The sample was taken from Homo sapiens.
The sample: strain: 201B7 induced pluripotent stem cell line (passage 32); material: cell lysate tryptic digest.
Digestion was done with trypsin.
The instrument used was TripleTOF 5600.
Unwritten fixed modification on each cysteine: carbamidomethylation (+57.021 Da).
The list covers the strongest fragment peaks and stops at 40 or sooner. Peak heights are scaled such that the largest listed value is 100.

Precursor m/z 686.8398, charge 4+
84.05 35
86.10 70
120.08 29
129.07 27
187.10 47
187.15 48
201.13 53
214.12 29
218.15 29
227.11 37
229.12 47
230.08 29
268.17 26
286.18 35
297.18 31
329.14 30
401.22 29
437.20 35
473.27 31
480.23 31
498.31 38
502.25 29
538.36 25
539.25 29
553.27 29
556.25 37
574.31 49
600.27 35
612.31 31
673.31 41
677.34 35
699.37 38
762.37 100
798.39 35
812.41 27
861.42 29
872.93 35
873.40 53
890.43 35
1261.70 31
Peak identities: y2 +AK = 218.15, y6 = 762.37, y7 +Q = 890.43, y8^2+ +L = 502.25, b7 = 673.31, b9 +AE = 873.40, y2-NH3 = 201.13, y7-NH3^2+ = 437.20, int. AEQ = 329.14
Peptide candidates: {"VSTDQAAAEQLSLVQAELQTQWEAK": "probable"}
Error: -13.2 ppm
Intensity explained: 27%
Cleavages seen: 6 of 24
Protein: FK506-binding protein 15 (FKBP15, Q5T1M5)
Protein positions: 784-808
Protein's organism: Homo sapiens
Precursor neutral mass: 2743.330 Da
Stretches of unproven order: V1-A7, A8-E9, Q10-E17, T20-E23, A24-K25